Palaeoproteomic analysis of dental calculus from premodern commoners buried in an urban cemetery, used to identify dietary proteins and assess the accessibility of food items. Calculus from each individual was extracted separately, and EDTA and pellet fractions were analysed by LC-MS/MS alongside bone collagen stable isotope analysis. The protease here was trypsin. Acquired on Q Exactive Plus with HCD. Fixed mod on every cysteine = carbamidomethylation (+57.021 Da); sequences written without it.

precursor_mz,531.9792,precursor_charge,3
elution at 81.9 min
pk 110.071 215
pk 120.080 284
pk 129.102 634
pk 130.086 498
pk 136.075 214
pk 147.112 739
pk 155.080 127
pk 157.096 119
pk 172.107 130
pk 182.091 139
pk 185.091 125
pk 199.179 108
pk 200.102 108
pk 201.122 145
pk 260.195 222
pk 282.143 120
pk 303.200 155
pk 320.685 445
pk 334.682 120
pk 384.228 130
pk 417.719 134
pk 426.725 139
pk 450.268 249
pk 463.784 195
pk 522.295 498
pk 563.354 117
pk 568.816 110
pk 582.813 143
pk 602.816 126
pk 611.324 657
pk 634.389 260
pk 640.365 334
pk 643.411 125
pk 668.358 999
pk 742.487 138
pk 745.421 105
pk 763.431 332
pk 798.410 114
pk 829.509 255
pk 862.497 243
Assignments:
- y1 +K, 147.112
- y2 +I, 260.195
- y6, 643.411
- y8 +SV, 829.509
- y9²⁺ +P, 463.784
- b4, 384.228
- b6 +FH, 668.358
- b6²⁺, 334.682
- b8²⁺ +PS, 426.725
- b11²⁺ +VNV, 582.813
- b12²⁺ +G, 611.324
- y1-H2O, 129.102
- y1-NH3, 130.086
- b8-H2O²⁺, 417.719
- b12-NH3²⁺, 602.816
- a6, 640.365
- internal VG, 157.096
- internal PS, 185.091
- imm(H), 110.071
- imm(F), 120.080
Rank 1: GGLRFHPSVNVGIIK
Probability correct: 0.99
Mods: none
Elemental formula: C73H120N22O18
Calculated mass: 1592.9151 Da
Error: +0.4 ppm
Explained intensity: 62%
Backbone bonds with an ion: 9 of 14